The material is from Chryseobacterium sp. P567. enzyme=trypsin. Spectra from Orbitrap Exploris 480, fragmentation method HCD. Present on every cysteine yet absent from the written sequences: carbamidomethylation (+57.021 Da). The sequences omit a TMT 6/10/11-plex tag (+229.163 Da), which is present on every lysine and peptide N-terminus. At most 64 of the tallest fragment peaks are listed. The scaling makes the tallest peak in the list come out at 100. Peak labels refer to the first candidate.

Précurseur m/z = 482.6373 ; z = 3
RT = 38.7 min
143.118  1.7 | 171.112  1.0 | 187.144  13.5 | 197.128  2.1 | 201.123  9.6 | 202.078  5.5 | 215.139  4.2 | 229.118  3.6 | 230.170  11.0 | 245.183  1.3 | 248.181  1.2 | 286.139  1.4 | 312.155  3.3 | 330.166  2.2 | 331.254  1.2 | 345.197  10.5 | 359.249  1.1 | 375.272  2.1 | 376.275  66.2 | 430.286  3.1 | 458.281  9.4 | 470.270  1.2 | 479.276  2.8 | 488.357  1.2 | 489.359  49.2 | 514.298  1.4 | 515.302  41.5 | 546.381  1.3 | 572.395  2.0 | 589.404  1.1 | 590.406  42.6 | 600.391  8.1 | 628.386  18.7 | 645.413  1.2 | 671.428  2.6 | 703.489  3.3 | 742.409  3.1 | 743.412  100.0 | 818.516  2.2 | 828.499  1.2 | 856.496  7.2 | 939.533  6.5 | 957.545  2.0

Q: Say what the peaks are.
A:
internal-IG-CO: 143.118
internal-IG: 171.112
internal-IT-CO: 187.144
internal-IT-H2O: 197.128
internal-ID-CO: 201.123
internal-IT: 215.139
internal-ID: 229.118
cleaved tag: 230.170
y(2)++: 245.183
internal-GID: 286.139
internal-DIT-H2O: 312.155
internal-DIT: 330.166
b(1): 345.197
y(1)-NH3: 359.249
y(1): 376.275
a(2): 430.286
b(2): 458.281
y(2): 489.359
b(3): 515.302
y(3)-H2O: 572.395
y(3): 590.406
a(4): 600.391
b(4): 628.386
y(4): 703.489
b(5): 743.412
y(5): 818.516
a(6): 828.499
b(6): 856.496
b(7)-H2O: 939.533
b(7): 957.545

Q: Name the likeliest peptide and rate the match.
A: DIGIDITLK - 99%

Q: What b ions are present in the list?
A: b1, b2, b3, b4, b5, b6 and b7.